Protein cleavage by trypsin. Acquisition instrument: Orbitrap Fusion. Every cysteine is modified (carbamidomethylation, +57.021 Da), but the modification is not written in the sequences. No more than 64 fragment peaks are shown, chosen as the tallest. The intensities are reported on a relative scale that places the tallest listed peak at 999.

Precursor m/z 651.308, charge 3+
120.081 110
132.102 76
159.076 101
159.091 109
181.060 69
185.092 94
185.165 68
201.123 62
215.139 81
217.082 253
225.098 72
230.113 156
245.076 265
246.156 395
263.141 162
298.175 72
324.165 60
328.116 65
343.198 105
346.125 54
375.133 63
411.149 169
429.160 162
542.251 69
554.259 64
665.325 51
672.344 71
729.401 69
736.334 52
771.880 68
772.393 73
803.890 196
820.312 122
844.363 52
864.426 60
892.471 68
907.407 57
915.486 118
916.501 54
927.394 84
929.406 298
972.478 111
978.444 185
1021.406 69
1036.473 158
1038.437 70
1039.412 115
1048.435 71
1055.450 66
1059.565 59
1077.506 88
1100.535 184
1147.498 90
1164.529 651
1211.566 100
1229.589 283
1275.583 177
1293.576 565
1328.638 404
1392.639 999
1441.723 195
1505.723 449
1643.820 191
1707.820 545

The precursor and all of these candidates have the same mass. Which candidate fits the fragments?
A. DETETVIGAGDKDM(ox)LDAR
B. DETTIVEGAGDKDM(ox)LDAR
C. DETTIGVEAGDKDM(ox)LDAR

B - DETTIVEGAGDKDM(ox)LDAR. Tally of matched b and y ions: 10 for A, 13 for B and 11 for C.

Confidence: fairly confident, 90%
Annotation:
mz,ion
246.156,y2
736.334,y6
864.426,y7
1036.473,y9
554.259,y10^2
1164.529,y11
1293.576,y12
1392.639,y13
1505.723,y14
803.890,y15^2
1707.820,y16
245.076,b2
346.125,b3
972.478,y9-CH4SO
1100.535,y11-CH4SO
1147.498,y11-NH3
1328.638,y13-CH4SO
1441.723,y14-CH4SO
1643.820,y16-CH4SO
328.116,b3-H2O
429.160,b4-H2O
542.251,b5-H2O
217.082,a2
215.139,internal TI